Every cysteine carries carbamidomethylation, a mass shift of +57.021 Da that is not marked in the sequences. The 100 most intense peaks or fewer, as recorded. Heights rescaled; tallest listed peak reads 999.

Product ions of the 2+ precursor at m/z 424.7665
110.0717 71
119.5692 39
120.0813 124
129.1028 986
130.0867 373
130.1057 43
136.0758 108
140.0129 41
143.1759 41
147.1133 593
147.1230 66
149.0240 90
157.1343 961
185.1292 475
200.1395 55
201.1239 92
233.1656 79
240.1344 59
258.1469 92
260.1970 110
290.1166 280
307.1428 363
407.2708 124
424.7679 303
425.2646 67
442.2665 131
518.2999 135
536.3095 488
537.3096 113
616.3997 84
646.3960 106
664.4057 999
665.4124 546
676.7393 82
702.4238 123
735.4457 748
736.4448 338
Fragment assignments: 147.1133: y_1 +K | 260.1970: y_2 +L | 407.2708: y_3 +F | 536.3095: y_4 +E | 664.4057: y_5 +K | 735.4457: y_6 +A | 185.1292: b_2 +LA | 442.2665: b_4 +KE | 702.4238: b_6 +FL | 129.1028: y_1-18 | 130.0867: y_1-17 | 518.2999: y_4-18 | 646.3960: y_5-18 | 157.1343: a_2 | 424.7679: p^2 | 200.1395: internal AK | 240.1344: internal KE-18 | 258.1469: internal KE | 120.0813: Imm-F | 130.1057: y_1-18+i | 537.3096: y_4+i | 665.4124: y_5+i | 736.4448: y_6+i
Interpretation: LAKEFLK
Confidence in the match: 0.99
Mods: none; Chemical formula: C41H69N9O10; Explained intensity: 84%; Bond coverage: 6 of 6; Protein's organism: Homo sapiens

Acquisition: The material is from Homo sapiens. Enzyme used for proteolysis: trypsin. The fragments were produced by HCD.